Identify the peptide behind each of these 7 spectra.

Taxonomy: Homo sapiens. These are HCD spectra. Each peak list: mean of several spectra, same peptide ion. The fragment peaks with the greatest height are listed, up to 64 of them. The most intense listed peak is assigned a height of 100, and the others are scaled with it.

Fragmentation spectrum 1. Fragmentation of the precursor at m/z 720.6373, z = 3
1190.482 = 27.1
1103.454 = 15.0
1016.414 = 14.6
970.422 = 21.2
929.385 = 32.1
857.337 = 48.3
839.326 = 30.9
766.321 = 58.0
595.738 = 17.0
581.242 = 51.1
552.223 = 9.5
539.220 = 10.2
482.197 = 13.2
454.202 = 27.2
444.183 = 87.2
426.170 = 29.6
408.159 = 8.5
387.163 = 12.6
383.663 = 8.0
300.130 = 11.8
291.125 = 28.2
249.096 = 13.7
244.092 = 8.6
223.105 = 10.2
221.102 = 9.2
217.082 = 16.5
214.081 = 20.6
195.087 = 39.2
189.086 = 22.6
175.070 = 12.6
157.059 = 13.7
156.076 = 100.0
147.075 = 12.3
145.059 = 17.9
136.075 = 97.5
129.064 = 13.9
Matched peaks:
y1+ +H 156.08
y3+ +GS 300.13
y4+ +S 387.16
y5+ +G 444.18
y6+ +H 581.24
y6++ 291.13
y8+ +GQ 766.32
y8++ 383.66
y9+ +Y 929.39
y10+ +S 1016.41
y11+ +S 1103.45
y11++ 552.22
y12+ +S 1190.48
y12++ 595.74
b2+ +SE 217.08
b4+ +QH 482.20
b5+ +G 539.22
b9+ 857.34
b10+ +L 970.42
y5-H2O+ 426.17
b9-H2O+ 839.33
a2+ 189.09
a4+ 454.20
internal GS 145.06
internal SS-CO 147.08
internal SS-H2O 157.06
internal SS 175.07
internal HG 195.09
imm. Y 136.08
Best hit: SEQHGSSSGLSSSYGQHGSGSH
Match probability: 99%
Also possible: none in contention
Cleavages seen: 14 of 21 | Organism: Homo sapiens

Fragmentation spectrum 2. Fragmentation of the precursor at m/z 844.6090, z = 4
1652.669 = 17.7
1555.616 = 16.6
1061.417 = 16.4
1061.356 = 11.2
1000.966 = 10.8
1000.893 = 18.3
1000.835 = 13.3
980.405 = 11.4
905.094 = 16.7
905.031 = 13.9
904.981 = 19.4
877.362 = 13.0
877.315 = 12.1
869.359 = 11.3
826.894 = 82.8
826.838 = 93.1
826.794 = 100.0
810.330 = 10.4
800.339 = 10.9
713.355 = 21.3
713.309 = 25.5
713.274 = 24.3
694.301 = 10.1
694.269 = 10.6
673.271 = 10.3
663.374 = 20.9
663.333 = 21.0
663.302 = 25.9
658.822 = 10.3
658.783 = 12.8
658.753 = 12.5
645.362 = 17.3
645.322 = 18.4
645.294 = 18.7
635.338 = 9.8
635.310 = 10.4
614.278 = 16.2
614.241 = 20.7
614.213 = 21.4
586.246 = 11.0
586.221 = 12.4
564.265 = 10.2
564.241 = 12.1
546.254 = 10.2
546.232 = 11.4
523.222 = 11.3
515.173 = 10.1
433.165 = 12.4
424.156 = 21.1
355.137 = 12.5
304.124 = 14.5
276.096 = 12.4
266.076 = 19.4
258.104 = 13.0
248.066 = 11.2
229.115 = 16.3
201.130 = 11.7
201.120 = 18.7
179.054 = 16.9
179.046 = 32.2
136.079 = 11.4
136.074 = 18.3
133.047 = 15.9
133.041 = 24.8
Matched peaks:
y1+ +C[Carbamidomethyl] 179.05
y6+ 673.27
y7+ +H 810.33
y13+ 1555.62
y14+ +P 1652.67
y14++ 826.84
y15++ +T 877.36
y17++ +SC[Carbamidomethyl] 1000.89
y23+++ 905.03
b2+ +VE 229.12
b6+ 663.33
y2-H2O+ 248.07
b6-H2O+ 645.32
a2+ 201.12
a6+ 635.34
internal PPC[Carbamidomethyl] 355.14
internal PPC[Carbamidomethyl]C[Carbamidomethyl] 515.17
internal PPC[Carbamidomethyl]C[Carbamidomethyl]V 614.24
internal PPC[Carbamidomethyl]C[Carbamidomethyl]VV 713.31
imm. C(cam) 133.04
imm. Y 136.07
Best hit: VEGTYLPPC[Carbamidomethyl]C[Carbamidomethyl]VVSC[Carbamidomethyl]TPPSC[Carbamidomethyl]C[Carbamidomethyl]QLHHAQASC[Carbamidomethyl]
Match probability: 90%
Also possible: none in contention
Cleavages seen: 9 of 28 | Organism: Homo sapiens

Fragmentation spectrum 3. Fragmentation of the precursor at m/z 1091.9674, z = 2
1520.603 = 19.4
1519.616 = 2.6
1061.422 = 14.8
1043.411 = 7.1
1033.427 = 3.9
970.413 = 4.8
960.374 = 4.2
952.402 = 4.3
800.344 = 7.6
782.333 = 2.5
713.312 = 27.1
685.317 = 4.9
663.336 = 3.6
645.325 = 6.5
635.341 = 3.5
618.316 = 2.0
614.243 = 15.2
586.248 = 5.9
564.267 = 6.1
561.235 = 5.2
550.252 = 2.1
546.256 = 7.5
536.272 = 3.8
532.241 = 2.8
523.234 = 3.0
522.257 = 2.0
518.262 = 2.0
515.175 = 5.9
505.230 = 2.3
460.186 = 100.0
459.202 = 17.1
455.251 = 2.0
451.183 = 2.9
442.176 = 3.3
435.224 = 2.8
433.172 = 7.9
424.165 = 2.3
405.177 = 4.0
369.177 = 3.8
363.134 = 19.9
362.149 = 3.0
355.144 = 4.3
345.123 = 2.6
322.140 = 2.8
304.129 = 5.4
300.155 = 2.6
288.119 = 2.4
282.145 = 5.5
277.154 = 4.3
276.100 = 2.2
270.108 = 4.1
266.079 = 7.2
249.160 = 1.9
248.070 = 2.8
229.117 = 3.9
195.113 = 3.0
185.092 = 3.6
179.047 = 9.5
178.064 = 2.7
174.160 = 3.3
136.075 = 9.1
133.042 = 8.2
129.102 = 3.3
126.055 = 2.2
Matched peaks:
y1+ +C[Carbamidomethyl] 179.05
y2+ +S 266.08
y3+ +P 363.13
y4+ +P 460.19
y5+ +T 561.24
y13+ 1520.60
b2+ +VE 229.12
b5+ +GTY 550.25
b6+ +L 663.34
y2-H2O+ 248.07
y3-H2O+ 345.12
y4-H2O+ 442.18
b4-H2O+ 369.18
b5-H2O+ 532.24
b6-H2O+ 645.33
a5+ 522.26
a6+ 635.34
internal PS 185.09
internal PP 195.11
internal YL-CO 249.16
internal EGT-H2O 270.11
internal YL 277.15
internal PPS 282.15
internal EGT 288.12
internal GTY-H2O 304.13
internal GTY 322.14
internal PPC[Carbamidomethyl] 355.14
internal GTYL 435.22
internal EGTY 451.18
internal PPC[Carbamidomethyl]C[Carbamidomethyl] 515.18
internal PPC[Carbamidomethyl]C[Carbamidomethyl]V 614.24
internal PPC[Carbamidomethyl]C[Carbamidomethyl]VV 713.31
imm. C(cam) 133.04
imm. Y 136.08
Best hit: VEGTYLPPC[Carbamidomethyl]C[Carbamidomethyl]VVSC[Carbamidomethyl]TPPSC[Carbamidomethyl]
Match probability: 90%
Also possible: none in contention
Cleavages seen: 8 of 18 | Organism: Homo sapiens

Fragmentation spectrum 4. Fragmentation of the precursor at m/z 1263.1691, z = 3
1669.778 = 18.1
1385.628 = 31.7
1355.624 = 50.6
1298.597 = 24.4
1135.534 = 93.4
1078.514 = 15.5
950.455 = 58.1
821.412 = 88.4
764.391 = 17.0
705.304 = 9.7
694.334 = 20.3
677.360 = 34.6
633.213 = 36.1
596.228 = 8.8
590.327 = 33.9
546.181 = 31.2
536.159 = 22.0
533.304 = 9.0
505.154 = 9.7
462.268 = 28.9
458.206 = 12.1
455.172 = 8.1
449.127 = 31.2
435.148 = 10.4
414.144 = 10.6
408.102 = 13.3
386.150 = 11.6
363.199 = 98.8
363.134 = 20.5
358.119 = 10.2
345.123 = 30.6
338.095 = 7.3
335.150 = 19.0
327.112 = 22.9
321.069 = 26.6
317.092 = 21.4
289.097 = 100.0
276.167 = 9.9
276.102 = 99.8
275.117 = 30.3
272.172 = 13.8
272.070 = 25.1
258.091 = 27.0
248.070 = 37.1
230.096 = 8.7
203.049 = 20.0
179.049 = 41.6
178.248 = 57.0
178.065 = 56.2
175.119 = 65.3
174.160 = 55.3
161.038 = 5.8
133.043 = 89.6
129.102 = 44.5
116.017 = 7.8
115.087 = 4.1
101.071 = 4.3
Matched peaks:
y1+ +R 175.12
y2+ +T 276.17
y3+ +S 363.20
y4+ +V 462.27
y5+ +A 533.30
y6+ +G 590.33
y7+ +S 677.36
y8+ +S 764.39
y9+ +G 821.41
y10+ +E 950.46
y11+ +Q 1078.51
y12+ +G 1135.53
y13+ +Y 1298.60
y14+ +G 1355.62
b2+ +SC[Carbamidomethyl] 248.07
b3+ +C[Carbamidomethyl] 408.10
b4+ +Q 536.16
b5+ +P 633.21
internal C[Carbamidomethyl]Q 289.10
internal C[Carbamidomethyl]C[Carbamidomethyl] 321.07
internal PSC[Carbamidomethyl]-H2O 327.11
internal PSC[Carbamidomethyl] 345.12
internal C[Carbamidomethyl]QP 386.15
internal C[Carbamidomethyl]C[Carbamidomethyl]Q 449.13
internal PSC[Carbamidomethyl]C[Carbamidomethyl] 505.15
internal C[Carbamidomethyl]C[Carbamidomethyl]QP 546.18
imm. Q 101.07
imm. C(cam) 133.04
Best hit: SC[Carbamidomethyl]C[Carbamidomethyl]QPSC[Carbamidomethyl]C[Carbamidomethyl]QTSSC[Carbamidomethyl]GTGC[Carbamidomethyl]GIGGGIGYGQEGSSGAVSTR
Match probability: 99%
Also possible: none in contention
Cleavages seen: 18 of 36 | Organism: Homo sapiens

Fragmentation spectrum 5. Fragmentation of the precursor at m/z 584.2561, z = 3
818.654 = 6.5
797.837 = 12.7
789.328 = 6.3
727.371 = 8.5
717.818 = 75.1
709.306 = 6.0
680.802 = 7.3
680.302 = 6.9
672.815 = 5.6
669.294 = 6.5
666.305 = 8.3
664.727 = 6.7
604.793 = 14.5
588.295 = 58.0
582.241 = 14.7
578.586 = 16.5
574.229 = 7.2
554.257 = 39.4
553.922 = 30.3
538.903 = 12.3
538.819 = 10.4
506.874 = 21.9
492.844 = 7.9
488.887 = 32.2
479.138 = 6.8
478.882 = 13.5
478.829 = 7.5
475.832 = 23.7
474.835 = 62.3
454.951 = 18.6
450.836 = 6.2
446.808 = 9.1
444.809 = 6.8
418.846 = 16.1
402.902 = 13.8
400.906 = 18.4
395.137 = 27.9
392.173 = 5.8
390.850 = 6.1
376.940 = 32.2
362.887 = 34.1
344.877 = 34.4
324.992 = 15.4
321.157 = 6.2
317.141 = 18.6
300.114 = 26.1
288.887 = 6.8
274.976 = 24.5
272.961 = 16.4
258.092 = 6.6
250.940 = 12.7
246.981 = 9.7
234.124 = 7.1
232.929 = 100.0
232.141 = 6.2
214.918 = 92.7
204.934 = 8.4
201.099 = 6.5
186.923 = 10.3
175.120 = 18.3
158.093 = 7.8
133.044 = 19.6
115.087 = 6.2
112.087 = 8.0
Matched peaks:
y1+ +R 175.12
y2+ +G 232.14
y3+ +C[Carbamidomethyl] 392.17
y5+ +PV 588.30
y10++ 669.29
y11++ +P 717.82
y11+++ 478.88
b2+ +C[Carbamidomethyl]R 317.14
b4+ +PC[Carbamidomethyl] 574.23
b8++ 582.24
b10++ +PV 680.30
y1-NH3+ 158.09
y6-NH3+ 727.37
y11-NH3++ 709.31
b2-NH3+ 300.11
a1+ 133.04
parent-NH3+++ 578.59
imm. R-NH3 112.09
b10++ 13C 680.80
Best hit: C[Carbamidomethyl]RPC[Carbamidomethyl]C[Carbamidomethyl]C[Carbamidomethyl]LRPVC[Carbamidomethyl]GR
Match probability: 99%
Also possible: none in contention
Cleavages seen: 7 of 12

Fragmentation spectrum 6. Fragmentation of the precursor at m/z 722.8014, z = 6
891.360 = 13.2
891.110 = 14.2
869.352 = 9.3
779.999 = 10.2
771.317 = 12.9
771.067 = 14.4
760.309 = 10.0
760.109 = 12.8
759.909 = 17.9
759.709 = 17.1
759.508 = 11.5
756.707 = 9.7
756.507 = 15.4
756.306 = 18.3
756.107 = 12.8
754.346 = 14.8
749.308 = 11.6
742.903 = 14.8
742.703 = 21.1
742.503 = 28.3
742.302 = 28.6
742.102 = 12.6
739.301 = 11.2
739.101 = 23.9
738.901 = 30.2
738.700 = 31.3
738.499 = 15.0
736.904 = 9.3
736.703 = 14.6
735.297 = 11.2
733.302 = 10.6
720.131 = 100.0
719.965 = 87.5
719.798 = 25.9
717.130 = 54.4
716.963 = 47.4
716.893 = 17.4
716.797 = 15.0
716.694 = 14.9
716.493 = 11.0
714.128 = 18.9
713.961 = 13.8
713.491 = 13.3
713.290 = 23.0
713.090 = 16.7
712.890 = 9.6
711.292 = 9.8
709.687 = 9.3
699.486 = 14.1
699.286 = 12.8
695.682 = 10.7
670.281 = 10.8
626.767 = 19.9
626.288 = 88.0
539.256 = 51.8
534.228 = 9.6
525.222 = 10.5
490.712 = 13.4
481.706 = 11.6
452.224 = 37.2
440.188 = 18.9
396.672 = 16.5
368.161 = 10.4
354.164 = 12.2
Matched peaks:
y4+ 452.22
y5+ +S 539.26
y6+ +S 626.29
y7+ +Q 754.35
b7++ 368.16
b8++ +G 396.67
b9++ +S 440.19
b10++ +T 490.71
b11++ +S 534.23
b13++ +GQ 626.77
b14++ +S 670.28
b10-H2O++ 481.71
b11-H2O++ 525.22
parent-H2O^6 719.80
parent-NH3^6 719.97
parent-NH3^6 13C 720.13
Best hit: SSTHGQHGSTSGQSSSC[Carbamidomethyl]GQHGASSGQSSSHGQHGSGSSQSSGYGR
Match probability: 90%
Also possible: none in contention
Cleavages seen: 11 of 44 | Organism: Homo sapiens

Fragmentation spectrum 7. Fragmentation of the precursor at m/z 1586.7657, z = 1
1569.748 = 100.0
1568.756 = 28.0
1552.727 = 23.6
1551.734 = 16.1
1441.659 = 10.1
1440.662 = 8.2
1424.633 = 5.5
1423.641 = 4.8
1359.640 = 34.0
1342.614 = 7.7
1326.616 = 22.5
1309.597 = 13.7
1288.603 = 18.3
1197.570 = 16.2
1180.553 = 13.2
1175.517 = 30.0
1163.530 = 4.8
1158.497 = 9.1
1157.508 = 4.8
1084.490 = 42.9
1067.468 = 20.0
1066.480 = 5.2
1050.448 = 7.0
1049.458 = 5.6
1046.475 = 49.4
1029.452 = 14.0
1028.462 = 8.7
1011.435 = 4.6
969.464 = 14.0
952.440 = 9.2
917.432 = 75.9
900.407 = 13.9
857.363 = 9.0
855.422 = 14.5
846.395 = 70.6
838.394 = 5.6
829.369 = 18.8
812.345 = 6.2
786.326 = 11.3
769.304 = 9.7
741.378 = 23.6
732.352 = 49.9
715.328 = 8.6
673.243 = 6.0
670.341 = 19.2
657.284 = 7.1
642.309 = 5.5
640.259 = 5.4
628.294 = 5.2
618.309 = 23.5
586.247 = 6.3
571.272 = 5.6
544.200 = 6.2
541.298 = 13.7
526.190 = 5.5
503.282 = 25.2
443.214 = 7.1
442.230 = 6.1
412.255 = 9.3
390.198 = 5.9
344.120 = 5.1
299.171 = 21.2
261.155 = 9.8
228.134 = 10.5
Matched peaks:
y2+ +NK 261.16
y3+ +E 390.20
y4+ +L 503.28
y5+ +D 618.31
y6+ +N 732.35
y7+ +N 846.40
y8+ +A 917.43
y9+ +E 1046.48
y10+ +E 1175.52
y11+ +L 1288.60
y12+ +A 1359.64
b2+ +VQ 228.13
b3+ +A 299.17
b4+ +L 412.26
b5+ +E 541.30
b6+ +E 670.34
b7+ +A 741.38
b8+ +N 855.42
b9+ +N 969.46
b10+ +D 1084.49
b11+ +L 1197.57
b12+ +E 1326.62
b13+ +N 1440.66
y7-NH3+ 829.37
y8-NH3+ 900.41
y9-H2O+ 1028.46
y9-NH3+ 1029.45
y10-H2O+ 1157.51
y10-NH3+ 1158.50
y12-NH3+ 1342.61
b8-NH3+ 838.39
b9-NH3+ 952.44
b10-H2O+ 1066.48
b10-NH3+ 1067.47
b11-NH3+ 1180.55
b12-NH3+ 1309.60
b13-NH3+ 1423.64
parent-H2O+ 1568.76
parent-NH3+ 1569.75
internal NND 344.12
internal QALE 442.23
internal ALEE 443.21
b13-NH3+ 13C 1424.63
b13+ 13C 1441.66
Best hit: VQALEEANNDLENK
Match probability: 99%
Also possible: none in contention
Cleavages seen: 12 of 13 | Organism: Homo sapiens